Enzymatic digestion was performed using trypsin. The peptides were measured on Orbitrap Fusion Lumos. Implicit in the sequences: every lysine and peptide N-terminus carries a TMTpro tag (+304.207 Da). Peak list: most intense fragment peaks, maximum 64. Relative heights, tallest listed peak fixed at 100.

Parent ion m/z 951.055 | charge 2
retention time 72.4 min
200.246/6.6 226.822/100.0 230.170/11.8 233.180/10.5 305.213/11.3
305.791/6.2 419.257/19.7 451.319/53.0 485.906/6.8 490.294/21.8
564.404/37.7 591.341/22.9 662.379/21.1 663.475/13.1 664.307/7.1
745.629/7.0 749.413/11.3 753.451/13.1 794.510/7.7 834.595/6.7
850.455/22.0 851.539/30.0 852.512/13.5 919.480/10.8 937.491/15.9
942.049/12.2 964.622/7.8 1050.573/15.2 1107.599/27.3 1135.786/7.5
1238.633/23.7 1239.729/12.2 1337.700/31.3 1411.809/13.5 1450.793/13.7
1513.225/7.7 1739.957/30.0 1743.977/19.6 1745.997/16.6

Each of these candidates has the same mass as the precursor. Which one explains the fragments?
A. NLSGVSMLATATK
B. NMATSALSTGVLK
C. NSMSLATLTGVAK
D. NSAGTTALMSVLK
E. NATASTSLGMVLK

E, i.e. NATASTSLGMVLK. Ion matches (b and y): 3 for A, 7 for B, 3 for C, 7 for D and 20 for E.

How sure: 99%
Matched peaks: 451.319 = y1 +K; 564.404 = y2 +L; 663.475 = y3 +V; 794.510 = y4 +M; 851.539 = y5 +G; 964.622 = y6 +L; 1239.729 = y9 +STS; 1411.809 = y11 +TA; 419.257 = b1 +N; 490.294 = b2 +A; 591.341 = b3 +T; 662.379 = b4 +A; 749.413 = b5 +S; 850.455 = b6 +T; 937.491 = b7 +S; 1050.573 = b8 +L; 1107.599 = b9 +G; 1238.633 = b10 +M; 1337.700 = b11 +V; 1450.793 = b12 +L; 919.480 = b7-H2O; 942.049 = precursor-H2O++; 305.213 = intact tag